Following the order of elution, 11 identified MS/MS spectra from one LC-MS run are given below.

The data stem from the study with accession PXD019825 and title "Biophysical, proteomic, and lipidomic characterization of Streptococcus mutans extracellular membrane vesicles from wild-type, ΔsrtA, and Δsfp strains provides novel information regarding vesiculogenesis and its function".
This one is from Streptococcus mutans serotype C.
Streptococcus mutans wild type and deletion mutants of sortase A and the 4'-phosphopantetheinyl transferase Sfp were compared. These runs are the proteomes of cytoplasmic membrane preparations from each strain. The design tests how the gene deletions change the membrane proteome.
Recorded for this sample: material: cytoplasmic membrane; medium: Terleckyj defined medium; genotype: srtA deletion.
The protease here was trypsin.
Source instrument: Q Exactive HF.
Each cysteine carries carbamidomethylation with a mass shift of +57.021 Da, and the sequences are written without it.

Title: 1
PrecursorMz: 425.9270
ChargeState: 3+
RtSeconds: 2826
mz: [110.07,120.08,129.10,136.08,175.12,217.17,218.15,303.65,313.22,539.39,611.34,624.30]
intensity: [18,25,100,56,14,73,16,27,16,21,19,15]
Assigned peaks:
129.10,y1-H2O
136.08,immonium Y
303.65,y5-H2O++
539.39,b5
313.22,b3
218.15,y2
624.30,y5
Top hit: KAIIILNYEAK [90%]
Modified residues: none; Residues the ladder does not order: K1-I3, N7-E9, A10-K11

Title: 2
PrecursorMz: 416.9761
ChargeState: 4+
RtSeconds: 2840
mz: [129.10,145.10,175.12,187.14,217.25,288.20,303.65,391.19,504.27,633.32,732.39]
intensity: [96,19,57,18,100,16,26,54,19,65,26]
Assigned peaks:
633.32,y5
175.12,y1
391.19,y3
732.39,y6
504.27,y4
145.10,a2
Top hit: TAKEFLDKVELSER [90%]
Modified residues: none; Residues the ladder does not order: T1-K8, S12-E13

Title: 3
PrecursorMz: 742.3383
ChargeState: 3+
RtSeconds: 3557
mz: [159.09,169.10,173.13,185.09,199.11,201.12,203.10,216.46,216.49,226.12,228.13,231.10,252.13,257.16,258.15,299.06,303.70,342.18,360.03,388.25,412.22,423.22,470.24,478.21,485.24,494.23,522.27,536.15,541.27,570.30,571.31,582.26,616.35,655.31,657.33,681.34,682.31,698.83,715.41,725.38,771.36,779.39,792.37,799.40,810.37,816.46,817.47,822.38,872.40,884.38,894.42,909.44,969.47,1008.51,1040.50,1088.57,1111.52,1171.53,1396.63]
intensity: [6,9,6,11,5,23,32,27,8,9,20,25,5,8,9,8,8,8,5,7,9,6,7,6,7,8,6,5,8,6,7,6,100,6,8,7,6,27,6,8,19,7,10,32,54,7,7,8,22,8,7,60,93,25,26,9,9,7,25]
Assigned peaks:
969.47,y8
203.10,a2
1040.50,y9
231.10,b2
872.40,y7
771.36,b8
258.15,y2-H2O
1111.52,y10
412.22,int PATAA
657.33,y5
485.24,y8++
570.30,y4
423.22,y3
Top hit: TEPATAAENNDAAPTNSFFEK [90%]
Modified residues: none; Residues the ladder does not order: T1-E2, P3-E8, N9-D11, T15-N16, F19-K21

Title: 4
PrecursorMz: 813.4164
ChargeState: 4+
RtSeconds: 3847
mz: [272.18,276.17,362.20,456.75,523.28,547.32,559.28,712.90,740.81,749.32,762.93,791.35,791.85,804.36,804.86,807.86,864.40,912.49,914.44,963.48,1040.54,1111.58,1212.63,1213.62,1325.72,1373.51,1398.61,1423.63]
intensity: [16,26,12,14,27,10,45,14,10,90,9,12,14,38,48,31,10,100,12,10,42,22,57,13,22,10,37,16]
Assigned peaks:
912.49,y8
1212.63,y12
559.28,y5
1040.54,y10
807.86,b14++
276.17,y2
1111.58,y11
1325.72,y13
456.75,y8++
712.90,y14++
547.32,b5
963.48,b17++
864.40,b15++
Top hit: KIYAAKYEDCADADLVVITAGAPQKPGETR [90%]
Modified residues: only the fixed ones; Residues the ladder does not order: K1-A5, K6-D14, G21-A22, P23-K25, P26-E28, T29-R30

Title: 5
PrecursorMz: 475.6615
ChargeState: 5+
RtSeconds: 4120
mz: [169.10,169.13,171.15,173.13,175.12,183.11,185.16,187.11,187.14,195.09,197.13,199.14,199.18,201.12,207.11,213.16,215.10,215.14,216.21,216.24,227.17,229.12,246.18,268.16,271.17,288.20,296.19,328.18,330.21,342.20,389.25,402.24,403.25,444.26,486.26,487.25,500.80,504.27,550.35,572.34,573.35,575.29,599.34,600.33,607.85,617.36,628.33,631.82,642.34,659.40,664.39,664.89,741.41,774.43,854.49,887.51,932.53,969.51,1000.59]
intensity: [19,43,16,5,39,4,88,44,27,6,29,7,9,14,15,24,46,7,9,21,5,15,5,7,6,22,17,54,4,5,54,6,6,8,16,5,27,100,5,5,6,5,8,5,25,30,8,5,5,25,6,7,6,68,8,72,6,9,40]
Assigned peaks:
504.27,y4
389.25,y3
175.12,y1
617.36,y5
288.20,y2
169.10,b2
296.19,int PVV
486.26,y4-H2O
268.16,b3
932.53,y8
271.17,y2-NH3
487.25,y4-NH3
600.33,y5-NH3
Top hit: APVVTIMGHVDHGKTTLLDTLR [90%]
Modified residues: none; Residues the ladder does not order: A1-P2, V4-K14, T15-L17
Likely co-fragmented peptide: VLDVLLDGEKVVK (3+), giving b2 213.16, y2 246.18, b3 328.18, y6 659.40, y7 774.43, y8 887.51, y9 1000.59

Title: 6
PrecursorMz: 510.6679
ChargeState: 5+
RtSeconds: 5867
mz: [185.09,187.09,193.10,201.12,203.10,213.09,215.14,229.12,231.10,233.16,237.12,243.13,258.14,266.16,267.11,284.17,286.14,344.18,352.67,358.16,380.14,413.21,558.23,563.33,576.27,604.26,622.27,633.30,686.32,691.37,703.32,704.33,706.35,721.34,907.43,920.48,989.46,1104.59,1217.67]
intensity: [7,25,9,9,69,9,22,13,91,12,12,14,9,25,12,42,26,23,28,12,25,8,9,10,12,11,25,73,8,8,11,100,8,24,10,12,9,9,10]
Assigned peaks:
704.33,y6
231.10,b2
633.30,y5
203.10,a2
284.17,y2
352.67,y6++
286.14,int LDG
266.16,y2-H2O
344.18,b3
215.14,int IT
243.13,int EL
229.12,int LD
267.11,int EH
358.16,int ELD
1217.67,b10
201.12,int LD-CO
1104.59,b9
989.46,y9
213.09,b2-H2O
258.14,int KE
413.21,y3
Top hit: TELFDKIKEITELDGIAGYEHK [90%]
Modified residues: none; Residues the ladder does not order: T1-E2, F4-E9, T11-L13, D14-I16, G18-Y19, H21-K22

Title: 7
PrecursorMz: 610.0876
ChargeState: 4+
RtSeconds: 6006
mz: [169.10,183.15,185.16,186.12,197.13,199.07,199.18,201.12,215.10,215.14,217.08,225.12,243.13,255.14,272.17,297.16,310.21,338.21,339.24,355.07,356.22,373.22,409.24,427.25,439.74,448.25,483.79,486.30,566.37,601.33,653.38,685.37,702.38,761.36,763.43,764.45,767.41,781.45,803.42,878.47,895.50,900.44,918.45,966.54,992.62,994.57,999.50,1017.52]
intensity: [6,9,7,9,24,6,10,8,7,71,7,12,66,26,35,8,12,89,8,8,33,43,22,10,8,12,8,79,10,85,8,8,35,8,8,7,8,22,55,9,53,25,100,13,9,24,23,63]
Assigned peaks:
918.45,y8
338.21,b3-H2O
601.33,y5
486.30,y4
215.14,a2
243.13,b2
1017.52,y9
803.42,y7
373.22,y3
702.38,y6
272.17,y2
356.22,b3
255.14,y2-NH3
900.44,y8-H2O
999.50,y9-H2O
409.24,b4-H2O
225.12,b2-H2O
427.25,b4
566.37,int PLKNL
992.62,b9
201.12,int LS
217.08,int DT
215.10,int VD
199.07,int DT-H2O
169.10,int AP
Top hit: ELLAPLKNLSQNVVDTTDLTPR [99%]
Modified residues: none; Residues the ladder does not order: E1-L2, P5-L9, S10-V13, P21-R22

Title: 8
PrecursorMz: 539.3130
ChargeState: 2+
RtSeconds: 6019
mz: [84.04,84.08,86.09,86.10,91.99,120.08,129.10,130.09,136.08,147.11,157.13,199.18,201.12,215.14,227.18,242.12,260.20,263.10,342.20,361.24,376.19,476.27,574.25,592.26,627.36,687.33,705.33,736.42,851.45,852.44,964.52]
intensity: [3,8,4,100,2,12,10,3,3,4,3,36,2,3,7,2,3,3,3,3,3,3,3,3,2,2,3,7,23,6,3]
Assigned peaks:
86.10,immonium L/I
199.18,a2
851.45,y7
120.08,immonium F
129.10,y1-H2O
84.08,immonium K-NH3
227.18,b2
736.42,y6
147.11,y1
476.27,y4
260.20,y2
376.19,int LDF
964.52,y8
130.09,y1-NH3
263.10,int DF
342.20,b3
361.24,y3
215.14,int TI
Top hit: LLDFLDTIK [99%]
Modified residues: none; Residues the ladder does not order: F4-L5

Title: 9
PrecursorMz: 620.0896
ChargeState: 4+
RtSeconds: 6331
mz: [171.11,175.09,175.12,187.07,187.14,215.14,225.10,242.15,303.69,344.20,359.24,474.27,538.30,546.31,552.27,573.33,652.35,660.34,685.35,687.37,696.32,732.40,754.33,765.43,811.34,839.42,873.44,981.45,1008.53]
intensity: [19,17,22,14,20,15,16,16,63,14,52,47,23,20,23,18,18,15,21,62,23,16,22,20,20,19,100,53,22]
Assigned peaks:
873.44,y8
687.37,y6
359.24,y3
474.27,y4
552.27,b5
175.12,y1
685.35,y13-NH3++
546.31,b11++
171.11,int GL
573.33,y5
225.10,b2
242.15,int LAG
344.20,y6++
187.07,int GE
Top hit: HSVEVGKLAGLLASELGENVDLAR [90%]
Modified residues: none; Residues the ladder does not order: H1-S2, V3-V5, G6-L11, L12-L16, G17-E18, L22-A23

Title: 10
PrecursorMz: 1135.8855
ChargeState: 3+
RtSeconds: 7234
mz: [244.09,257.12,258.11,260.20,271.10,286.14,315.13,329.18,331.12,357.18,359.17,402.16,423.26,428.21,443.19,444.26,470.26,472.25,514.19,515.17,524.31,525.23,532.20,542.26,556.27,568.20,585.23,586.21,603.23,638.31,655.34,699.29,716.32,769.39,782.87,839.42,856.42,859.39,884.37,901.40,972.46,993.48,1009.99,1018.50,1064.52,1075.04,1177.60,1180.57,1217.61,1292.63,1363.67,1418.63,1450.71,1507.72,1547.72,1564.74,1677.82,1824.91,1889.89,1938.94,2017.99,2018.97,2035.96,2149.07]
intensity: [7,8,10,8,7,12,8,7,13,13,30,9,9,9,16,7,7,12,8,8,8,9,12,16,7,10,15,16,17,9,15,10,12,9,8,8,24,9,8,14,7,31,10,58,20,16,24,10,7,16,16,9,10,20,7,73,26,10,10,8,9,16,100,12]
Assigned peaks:
1564.74,y15
1018.50,y19++
993.48,y8
359.17,int PNF
1677.82,y16
1177.60,y10
856.42,y7
1064.52,y9
1507.72,y14
603.23,b6
1075.04,y20++
1363.67,y12
586.21,b6-NH3
1292.63,y11
2018.97,y19-NH3
585.23,b6-H2O
655.34,y5
901.40,b9
331.12,int SQD
357.18,int AADV
472.25,int LPNF
2149.07,y20
286.14,int ADV
716.32,b7
532.20,b5
1009.99,y19-NH3++
699.29,b7-NH3
1824.91,y17
1450.71,y13
258.11,int AAD
638.31,y5-NH3
428.21,int QDAI
769.39,y6
423.26,y3
2017.99,y19-H2O
402.16,int SQDA
514.19,b5-H2O
315.13,int QDA
839.42,y16++
782.87,y15++
524.31,y4
257.12,int NAA
515.17,b5-NH3
1938.94,y18
260.20,y2
884.37,b9-NH3
244.09,int QD
1217.61,y23++
1547.72,y15-NH3
271.10,b3-H2O
Top hit: NSSQDAINAAADVLPNFLGGSADLAHSNMTYIK [99%]
Modified residues: none; Residues the ladder does not order: N1-D5, N8-A9, A11-V13, I32-K33

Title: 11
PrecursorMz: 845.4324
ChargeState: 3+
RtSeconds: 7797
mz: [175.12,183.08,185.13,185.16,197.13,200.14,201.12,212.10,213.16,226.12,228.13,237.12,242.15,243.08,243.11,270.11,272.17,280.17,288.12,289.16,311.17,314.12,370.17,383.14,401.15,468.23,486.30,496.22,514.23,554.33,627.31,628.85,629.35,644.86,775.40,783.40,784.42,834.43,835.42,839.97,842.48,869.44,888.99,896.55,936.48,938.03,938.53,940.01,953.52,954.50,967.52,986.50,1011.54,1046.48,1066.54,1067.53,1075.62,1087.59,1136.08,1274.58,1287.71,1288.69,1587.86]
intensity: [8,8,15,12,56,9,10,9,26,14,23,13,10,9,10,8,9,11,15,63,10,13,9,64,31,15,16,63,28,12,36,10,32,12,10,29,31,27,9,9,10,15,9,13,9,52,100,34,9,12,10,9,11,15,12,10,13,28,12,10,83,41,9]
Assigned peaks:
1287.71,y11
383.14,b4-H2O
496.22,b5-H2O
627.31,b6
401.15,b4
514.23,b5
834.43,y7
288.12,int AES
869.44,y15++
1075.62,y9
314.12,b3
954.50,y17++
242.15,int AVA
243.08,b2
270.11,int AES-H2O
Top hit: (-17.03)-QMASILAVAESYPDLKANQNFLK [90%]
Modified residues: cyclisation to pyroglutamate on the N-terminus; Residues the ladder does not order: Q1-M2, A7-V8, A9-Y12, P13-D14, L15-K16, A17-K23